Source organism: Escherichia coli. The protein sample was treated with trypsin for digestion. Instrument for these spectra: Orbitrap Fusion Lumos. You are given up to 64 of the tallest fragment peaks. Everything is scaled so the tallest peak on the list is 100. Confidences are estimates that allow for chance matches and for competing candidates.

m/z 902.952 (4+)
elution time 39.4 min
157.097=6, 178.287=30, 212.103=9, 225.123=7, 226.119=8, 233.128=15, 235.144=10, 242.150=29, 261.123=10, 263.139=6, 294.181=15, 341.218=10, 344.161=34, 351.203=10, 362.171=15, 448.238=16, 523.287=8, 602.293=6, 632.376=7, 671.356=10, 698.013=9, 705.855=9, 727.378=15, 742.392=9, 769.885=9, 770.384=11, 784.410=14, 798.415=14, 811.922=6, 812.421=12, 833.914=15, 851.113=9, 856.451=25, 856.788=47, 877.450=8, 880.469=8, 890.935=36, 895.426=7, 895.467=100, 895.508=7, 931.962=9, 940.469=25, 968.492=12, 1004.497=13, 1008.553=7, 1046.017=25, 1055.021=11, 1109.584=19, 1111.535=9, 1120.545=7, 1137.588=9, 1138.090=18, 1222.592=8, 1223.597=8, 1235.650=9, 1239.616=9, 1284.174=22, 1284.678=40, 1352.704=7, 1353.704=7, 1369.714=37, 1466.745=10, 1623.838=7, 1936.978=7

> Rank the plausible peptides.
1. YVEVHRPLSAEEQQNVQTMPYTLPAGFTQFK (confidence 99%)

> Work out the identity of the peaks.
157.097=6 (?), 178.287=30 (?), 212.103=9 (?), 225.123=7 (?), 226.119=8 (internal-PAG), 233.128=15 (internal-PY-CO), 235.144=10 (a2+), 242.150=29 (?), 261.123=10 (internal-PY), 263.139=6 (b2+), 294.181=15 (y2+), 341.218=10 (?), 344.161=34 (internal-PYT-H2O), 351.203=10 (?), 362.171=15 (internal-PYT), 448.238=16 (y8++), 523.287=8 (y4+), 602.293=6 (internal-PAGFTQ), 632.376=7 (?), 671.356=10 (?), 698.013=9 (?), 705.855=9 (b12++), 727.378=15 (y6+), 742.392=9 (?), 769.885=9 (b13++), 770.384=11 (b13++ 13C), 784.410=14 (b6+), 798.415=14 (y7+), 811.922=6 (?), 812.421=12 (?), 833.914=15 (b14++), 851.113=9 (?), 856.451=25 (?), 856.788=47 (?), 877.450=8 (y8-H2O+), 880.469=8 (?), 890.935=36 (b15++), 895.426=7 (?), 895.467=100 (y8+), 895.508=7 (?), 931.962=9 (b16-NH3++), 940.469=25 (b16++), 968.492=12 (?), 1004.497=13 (b17++), 1008.553=7 (y9+), 1046.017=25 (b18-H2O++), 1055.021=11 (b18++), 1109.584=19 (?), 1111.535=9 (b19-H2O++), 1120.545=7 (b19++), 1137.588=9 (?), 1138.090=18 (?), 1222.592=8 (?), 1223.597=8 (?), 1235.650=9 (?), 1239.616=9 (?), 1284.174=22 (?), 1284.678=40 (?), 1352.704=7 (?), 1353.704=7 (?), 1369.714=37 (y12+), 1466.745=10 (?), 1623.838=7 (?), 1936.978=7 (?)

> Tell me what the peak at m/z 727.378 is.
m/z 727.378, ion y6+, the last 6 residues (GFTQFK), charge 1+.

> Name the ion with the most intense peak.
The ion y8+ accounts for m/z 895.467: the last 8 residues (PAGFTQFK), charge 1+.

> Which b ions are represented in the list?
b2, b6, b12, b13, b14, b15, b16, b17, b18 and b19.

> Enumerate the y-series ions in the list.
y2, y4, y6, y7, y8, y9 and y12.